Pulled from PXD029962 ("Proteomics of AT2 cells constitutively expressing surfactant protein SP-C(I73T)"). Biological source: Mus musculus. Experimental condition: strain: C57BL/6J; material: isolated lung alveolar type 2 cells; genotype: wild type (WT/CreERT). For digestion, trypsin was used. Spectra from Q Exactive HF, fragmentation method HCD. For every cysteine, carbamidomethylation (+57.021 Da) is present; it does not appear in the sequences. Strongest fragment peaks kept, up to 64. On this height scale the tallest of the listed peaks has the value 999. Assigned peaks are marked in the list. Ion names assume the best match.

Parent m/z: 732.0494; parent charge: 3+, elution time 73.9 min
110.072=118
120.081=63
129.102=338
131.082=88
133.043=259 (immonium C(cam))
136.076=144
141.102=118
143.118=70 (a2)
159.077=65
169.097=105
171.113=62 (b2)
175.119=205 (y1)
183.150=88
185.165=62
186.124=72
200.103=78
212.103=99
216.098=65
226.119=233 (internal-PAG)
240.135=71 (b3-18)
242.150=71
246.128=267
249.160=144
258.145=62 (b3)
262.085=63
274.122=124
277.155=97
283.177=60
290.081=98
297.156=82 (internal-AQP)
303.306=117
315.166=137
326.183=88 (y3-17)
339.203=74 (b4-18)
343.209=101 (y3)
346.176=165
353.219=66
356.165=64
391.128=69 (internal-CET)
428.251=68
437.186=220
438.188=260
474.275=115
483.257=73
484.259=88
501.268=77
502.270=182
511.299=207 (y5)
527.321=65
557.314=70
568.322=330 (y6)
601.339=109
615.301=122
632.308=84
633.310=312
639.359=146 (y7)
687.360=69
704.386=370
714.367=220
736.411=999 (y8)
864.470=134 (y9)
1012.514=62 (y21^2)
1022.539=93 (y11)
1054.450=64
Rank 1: IGSVLAVCETAASAQPAGPAPAR - 90%
Mods: only the fixed ones | Chemical formula: C93H156N28O31S | Error: +2.4 ppm | Intensity explained: 38% | Bond coverage: 10 of 22 | Protein's organism: Mus musculus